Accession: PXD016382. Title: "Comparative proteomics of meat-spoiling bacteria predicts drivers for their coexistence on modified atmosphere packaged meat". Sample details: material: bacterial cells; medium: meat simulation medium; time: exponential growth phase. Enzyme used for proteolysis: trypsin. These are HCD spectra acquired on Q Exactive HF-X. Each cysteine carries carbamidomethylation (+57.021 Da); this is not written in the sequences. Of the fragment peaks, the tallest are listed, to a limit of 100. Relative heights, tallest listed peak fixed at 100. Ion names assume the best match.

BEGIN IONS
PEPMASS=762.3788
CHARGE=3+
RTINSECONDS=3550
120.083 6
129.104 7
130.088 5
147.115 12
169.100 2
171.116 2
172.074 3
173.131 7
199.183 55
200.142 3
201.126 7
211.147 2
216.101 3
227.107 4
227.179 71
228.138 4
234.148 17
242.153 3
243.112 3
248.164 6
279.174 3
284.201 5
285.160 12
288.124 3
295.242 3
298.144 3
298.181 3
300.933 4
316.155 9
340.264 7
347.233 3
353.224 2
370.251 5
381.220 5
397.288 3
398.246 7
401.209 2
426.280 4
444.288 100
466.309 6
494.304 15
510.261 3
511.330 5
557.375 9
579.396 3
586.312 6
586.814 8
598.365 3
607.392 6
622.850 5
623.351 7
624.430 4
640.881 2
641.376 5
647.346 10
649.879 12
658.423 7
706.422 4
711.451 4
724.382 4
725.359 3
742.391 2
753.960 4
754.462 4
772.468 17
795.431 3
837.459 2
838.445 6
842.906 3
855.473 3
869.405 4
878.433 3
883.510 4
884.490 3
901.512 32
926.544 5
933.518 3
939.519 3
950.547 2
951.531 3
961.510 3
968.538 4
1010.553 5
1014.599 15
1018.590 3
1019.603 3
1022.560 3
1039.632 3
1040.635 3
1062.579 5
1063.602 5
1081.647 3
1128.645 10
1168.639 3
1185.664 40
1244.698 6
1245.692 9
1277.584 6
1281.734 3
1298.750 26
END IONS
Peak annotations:
| m/z | ion |
|---|---|
| 147.115 | y1+ +K |
| 248.164 | y2+ +T |
| 869.405 | y7+ |
| 1277.584 | y11+ |
| 842.906 | y14++ +FFL |
| 878.433 | y15++ +A |
| 201.126 | b2+ +IS |
| 316.155 | b3+ +D |
| 129.104 | y1-H2O+ |
| 130.088 | y1-NH3+ |
| 298.144 | b3-H2O+ |
| 173.131 | a2+ |
| 120.083 | imm. F |
Peptide call: ISDLTAFFLN[+0.9840]GHVVEYDDTK (55%)